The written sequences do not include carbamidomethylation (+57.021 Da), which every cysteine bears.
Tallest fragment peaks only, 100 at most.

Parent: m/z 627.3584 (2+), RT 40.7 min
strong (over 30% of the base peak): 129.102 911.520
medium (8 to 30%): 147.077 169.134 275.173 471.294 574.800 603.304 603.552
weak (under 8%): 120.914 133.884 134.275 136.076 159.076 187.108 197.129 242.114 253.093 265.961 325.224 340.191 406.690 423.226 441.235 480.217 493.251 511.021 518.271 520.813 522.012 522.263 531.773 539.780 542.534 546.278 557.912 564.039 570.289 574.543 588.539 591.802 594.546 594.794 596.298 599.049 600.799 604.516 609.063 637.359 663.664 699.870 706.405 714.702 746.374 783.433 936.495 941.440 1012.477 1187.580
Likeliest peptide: DVKPIETPVKQ
Confidence: 90%
Also possible: none
Elemental formula: C56H96N14O18 | Calculated monoisotopic mass: 1252.7027 Da | Share of listed intensity explained: 18% | Backbone bonds with an ion: 4 of 10 | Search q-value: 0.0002 | Protein match: Translation initiation factor eIF2B subunit delta (LOC113496780, A0A7E5VUG7) | Protein positions: 128-138 | Neutral mass: 1252.702 Da | Stretches of unproven order: D1-K3, P4-T7, P8-V9
Fragment assignments: 147.077 y1, 187.108 a2, 275.173 y2, 423.226 b4-NH3, 471.294 y4, 783.433 b7, 911.520 y8

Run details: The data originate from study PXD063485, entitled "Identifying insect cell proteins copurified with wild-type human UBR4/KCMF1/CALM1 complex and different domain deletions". This one is from Trichoplusia ni. Protease: Asp-N. Instrument: Orbitrap Exploris 480; fragmentation: HCD.